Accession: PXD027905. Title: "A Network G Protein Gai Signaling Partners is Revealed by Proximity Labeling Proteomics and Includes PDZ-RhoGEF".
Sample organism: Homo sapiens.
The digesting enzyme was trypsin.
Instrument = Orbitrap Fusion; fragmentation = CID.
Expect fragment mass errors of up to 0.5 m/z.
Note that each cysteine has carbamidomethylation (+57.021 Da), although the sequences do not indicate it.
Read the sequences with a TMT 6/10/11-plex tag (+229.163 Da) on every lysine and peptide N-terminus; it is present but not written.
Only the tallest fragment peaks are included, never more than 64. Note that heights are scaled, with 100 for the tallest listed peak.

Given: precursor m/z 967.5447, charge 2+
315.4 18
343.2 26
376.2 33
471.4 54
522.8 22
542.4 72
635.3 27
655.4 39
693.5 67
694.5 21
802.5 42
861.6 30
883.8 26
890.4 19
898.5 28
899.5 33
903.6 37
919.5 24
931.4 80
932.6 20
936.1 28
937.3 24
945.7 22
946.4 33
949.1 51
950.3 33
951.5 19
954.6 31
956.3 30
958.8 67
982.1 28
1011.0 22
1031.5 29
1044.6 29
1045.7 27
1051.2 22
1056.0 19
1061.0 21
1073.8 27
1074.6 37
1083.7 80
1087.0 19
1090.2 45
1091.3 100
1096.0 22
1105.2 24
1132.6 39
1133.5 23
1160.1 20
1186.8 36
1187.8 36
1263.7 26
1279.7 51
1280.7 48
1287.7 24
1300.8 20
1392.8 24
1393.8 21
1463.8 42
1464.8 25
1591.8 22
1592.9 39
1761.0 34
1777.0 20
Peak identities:
315.4 → a1+
343.2 → b1+
471.4 → b2+
542.4 → b3+
635.3 → y5+
655.4 → b4+
802.5 → b5+
861.6 → y7+
903.6 → b6+
958.8 → p-H2O++
1031.5 → y9+
1073.8 → b8+
1132.6 → y10+
1133.5 → y10+ 13C
1186.8 → b9+
1279.7 → y11+
1280.7 → y11+ 13C
1392.8 → y12+
1393.8 → y12+ 13C
1463.8 → y13+
1464.8 → y13+ 13C
1591.8 → y14+
ID: LQALFTAVLLSEEDR
Confidence: 0.99
Competing matches: none found
Modifications: only the fixed ones
Theoretical neutral mass: 1933.0723 Da
Precursor mass error: +1.3 ppm
Share of listed intensity explained: 37%
Cleavages seen: 9 of 14
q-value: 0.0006
Source protein: DNA-directed RNA polymerase, mitochondrial (POLRMT, O00411)
Neutral mass: 1933.075 Da
Residues whose order the peaks leave open: A7-V8, S11-R15